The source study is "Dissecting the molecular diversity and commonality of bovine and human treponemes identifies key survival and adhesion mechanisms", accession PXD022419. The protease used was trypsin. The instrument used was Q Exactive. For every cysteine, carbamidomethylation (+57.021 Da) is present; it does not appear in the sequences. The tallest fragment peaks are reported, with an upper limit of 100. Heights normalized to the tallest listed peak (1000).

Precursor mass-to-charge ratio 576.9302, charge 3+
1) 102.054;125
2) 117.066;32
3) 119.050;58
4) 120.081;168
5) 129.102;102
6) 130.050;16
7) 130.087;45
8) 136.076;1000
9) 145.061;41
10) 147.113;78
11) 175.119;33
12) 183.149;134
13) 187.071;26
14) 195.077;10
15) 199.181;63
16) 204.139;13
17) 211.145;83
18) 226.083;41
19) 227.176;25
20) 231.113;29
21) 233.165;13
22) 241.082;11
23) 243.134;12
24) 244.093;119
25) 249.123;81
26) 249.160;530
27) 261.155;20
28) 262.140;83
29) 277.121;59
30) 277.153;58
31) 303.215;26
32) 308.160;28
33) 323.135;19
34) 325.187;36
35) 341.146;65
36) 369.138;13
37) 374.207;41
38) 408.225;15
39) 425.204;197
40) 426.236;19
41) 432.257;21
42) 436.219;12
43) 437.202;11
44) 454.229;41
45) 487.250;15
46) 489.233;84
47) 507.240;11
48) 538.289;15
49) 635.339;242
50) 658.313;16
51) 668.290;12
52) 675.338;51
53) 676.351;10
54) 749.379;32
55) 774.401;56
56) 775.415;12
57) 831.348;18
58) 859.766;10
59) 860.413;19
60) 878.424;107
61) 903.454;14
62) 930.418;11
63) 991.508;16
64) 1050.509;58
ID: SGEEFEFEVNEEKR (strong)
Molecular formula: C74H109N19O29
Theoretical neutral mass: 1727.7639 Da
Precursor mass error: +2.8 ppm
Cleavages seen: 8 of 13
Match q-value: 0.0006
Source protein: Transcription elongation factor GreA (greA, S5ZYJ4)
Neutral mass: 1727.769 Da
Residues whose order the peaks leave open: S1-G2, E3-E6, N10-E11
Peak annotations: 102.054: imm(E); 117.066: a2; 120.081: imm(F); 145.061: b2; 175.119: y1; 303.215: y2; 432.257: y3; 658.313: y5-NH3; 675.338: y5; 774.401: y6; 903.454: y7; 1050.509: y8
Probable co-eluting peptide: YIENPIYDK, 2+, precursor 577.79. Ions: 147.113: y1; 262.140: y2; 277.153: b2; 425.204: y3; 538.289: y4; 635.339: y5; 749.379: y6; 878.424: y7; 991.508: y8